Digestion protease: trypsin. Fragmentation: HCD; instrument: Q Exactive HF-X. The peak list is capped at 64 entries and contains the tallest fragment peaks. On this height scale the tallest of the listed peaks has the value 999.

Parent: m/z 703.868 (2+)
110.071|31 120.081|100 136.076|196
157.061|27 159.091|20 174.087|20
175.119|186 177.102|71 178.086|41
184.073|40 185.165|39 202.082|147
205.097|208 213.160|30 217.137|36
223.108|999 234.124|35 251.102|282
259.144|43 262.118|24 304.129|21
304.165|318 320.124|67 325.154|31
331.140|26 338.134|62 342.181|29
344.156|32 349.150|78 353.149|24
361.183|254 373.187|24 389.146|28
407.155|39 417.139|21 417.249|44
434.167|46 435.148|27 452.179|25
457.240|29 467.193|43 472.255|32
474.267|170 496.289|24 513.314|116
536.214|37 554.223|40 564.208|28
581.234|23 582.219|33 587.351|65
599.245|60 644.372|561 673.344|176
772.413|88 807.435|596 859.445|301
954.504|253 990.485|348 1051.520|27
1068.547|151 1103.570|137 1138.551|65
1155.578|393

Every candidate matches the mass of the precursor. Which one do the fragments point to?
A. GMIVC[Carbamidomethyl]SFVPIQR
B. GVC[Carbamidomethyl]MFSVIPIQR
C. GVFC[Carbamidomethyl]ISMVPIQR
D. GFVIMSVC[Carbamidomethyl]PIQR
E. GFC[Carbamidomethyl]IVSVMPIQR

D.

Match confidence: very strong, 99%
Interpreted peaks: 990.49 -> y8; 304.17 -> b3; 859.45 -> y7; 205.10 -> b2; 175.12 -> y1; 673.34 -> y5; 1103.57 -> y9; 513.31 -> y4; 120.08 -> imm(F); 772.41 -> y6; 177.10 -> a2; 417.25 -> b4; 496.29 -> y4-NH3